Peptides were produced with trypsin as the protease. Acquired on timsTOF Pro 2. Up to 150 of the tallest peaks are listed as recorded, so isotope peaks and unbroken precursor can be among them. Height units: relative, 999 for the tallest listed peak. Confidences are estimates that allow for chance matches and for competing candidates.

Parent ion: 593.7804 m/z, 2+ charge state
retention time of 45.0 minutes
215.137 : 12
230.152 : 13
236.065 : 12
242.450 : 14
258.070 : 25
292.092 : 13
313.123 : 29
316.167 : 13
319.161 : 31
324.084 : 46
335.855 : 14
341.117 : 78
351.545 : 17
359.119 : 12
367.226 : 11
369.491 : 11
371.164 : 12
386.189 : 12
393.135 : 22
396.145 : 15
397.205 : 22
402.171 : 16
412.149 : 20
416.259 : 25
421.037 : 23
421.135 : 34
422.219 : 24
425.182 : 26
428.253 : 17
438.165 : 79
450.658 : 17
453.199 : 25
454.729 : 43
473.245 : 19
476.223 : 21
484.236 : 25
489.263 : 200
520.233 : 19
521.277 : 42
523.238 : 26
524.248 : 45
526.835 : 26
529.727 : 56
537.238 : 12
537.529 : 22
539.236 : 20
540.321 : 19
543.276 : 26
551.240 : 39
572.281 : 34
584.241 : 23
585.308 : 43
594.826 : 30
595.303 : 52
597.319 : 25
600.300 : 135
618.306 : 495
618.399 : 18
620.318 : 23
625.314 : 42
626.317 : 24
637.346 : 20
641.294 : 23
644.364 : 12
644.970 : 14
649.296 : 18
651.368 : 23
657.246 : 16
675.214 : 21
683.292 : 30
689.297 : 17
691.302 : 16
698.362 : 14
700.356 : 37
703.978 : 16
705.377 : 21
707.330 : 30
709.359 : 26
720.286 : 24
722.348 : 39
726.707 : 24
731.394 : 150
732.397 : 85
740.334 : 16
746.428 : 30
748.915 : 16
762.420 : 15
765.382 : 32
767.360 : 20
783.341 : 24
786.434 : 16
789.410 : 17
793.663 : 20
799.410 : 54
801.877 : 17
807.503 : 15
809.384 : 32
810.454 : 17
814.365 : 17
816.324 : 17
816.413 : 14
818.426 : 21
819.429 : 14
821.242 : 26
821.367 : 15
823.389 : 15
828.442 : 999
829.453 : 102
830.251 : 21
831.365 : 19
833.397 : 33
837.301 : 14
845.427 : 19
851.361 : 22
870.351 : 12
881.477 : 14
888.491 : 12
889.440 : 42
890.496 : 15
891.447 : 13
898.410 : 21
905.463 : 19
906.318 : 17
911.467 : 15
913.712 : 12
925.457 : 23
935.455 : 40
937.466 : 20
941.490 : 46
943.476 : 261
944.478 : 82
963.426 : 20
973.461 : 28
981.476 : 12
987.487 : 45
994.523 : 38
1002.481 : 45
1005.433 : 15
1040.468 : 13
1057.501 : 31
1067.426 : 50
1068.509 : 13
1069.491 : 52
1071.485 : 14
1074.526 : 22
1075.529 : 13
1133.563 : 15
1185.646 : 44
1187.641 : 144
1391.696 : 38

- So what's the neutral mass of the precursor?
  Neutral mass: 1185.546 Da; formula: (m/z − 1.00728) × 2.

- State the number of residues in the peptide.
  The peptide has 11 residues.

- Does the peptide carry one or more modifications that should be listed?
  No, nothing to report.

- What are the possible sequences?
  ENDPIEGLDGK - 99%

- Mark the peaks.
  y(3) = 319.161 | b(3) = 359.119 | PIEG internal = 397.205 | b(4)-H2O = 438.165 | y(5) = 489.263 | b(5)-H2O = 551.240 | y(6)-H2O = 600.300 | y(6) = 618.306 | PIEGLD internal = 625.314 | PIEGLD internal M+1 = 626.317 | y(7) = 731.394 | y(7) M+1 = 732.397 | y(8) = 828.442 | y(8) M+1 = 829.453 | b(8)-NH3 = 851.361 | y(9)-H2O = 925.457 | y(9) = 943.476 | y(9) M+1 = 944.478 | b(10) = 1040.468 | y(10) = 1057.501

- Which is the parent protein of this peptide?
  Serine protease inhibitor Kazal-type 5 (SPINK5, Q9NQ38), residues 584 to 594.